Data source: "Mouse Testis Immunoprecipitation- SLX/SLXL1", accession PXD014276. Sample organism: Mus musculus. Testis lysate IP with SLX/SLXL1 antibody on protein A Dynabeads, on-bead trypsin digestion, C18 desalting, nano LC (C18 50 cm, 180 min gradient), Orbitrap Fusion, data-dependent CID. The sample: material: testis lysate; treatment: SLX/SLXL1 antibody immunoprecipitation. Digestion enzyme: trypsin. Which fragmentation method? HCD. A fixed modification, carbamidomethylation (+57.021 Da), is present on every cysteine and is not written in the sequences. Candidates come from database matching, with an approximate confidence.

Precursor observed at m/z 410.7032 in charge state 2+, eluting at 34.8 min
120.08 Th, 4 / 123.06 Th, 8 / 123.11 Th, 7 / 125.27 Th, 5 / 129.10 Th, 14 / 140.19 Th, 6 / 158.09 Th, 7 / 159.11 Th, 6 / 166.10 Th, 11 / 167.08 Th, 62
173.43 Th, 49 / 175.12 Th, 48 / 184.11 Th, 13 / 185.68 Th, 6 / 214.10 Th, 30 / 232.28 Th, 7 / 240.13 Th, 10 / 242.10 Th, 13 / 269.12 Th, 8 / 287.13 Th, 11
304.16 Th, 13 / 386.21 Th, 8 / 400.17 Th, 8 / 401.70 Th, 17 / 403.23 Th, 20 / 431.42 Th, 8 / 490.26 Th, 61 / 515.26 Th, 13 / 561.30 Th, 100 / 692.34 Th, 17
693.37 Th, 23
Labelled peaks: 175.12 is y1; 304.16 is y2; 403.23 is y3; 490.26 is y4; 561.30 is y5; 692.34 is y6; 158.09 is y1-NH3; 287.13 is y2-NH3; 242.10 is b2-H2O; 400.17 is b4-H2O; 401.70 is precursor-H2O^2
Top hit: QMASVER
Chance of being right: 0.99
PTMs: none; Chemical formula: C32H57N11O12S; Mass error: +1.2 ppm; Explained intensity: 52%; Bonds covered: 6 of 6; From protein: RAB6-interacting golgin (Gorab, Q8BRM2); Position in protein: 303-309; Species: Mus musculus; Neutral mass: 819.392 Da; Residues the ladder does not order: none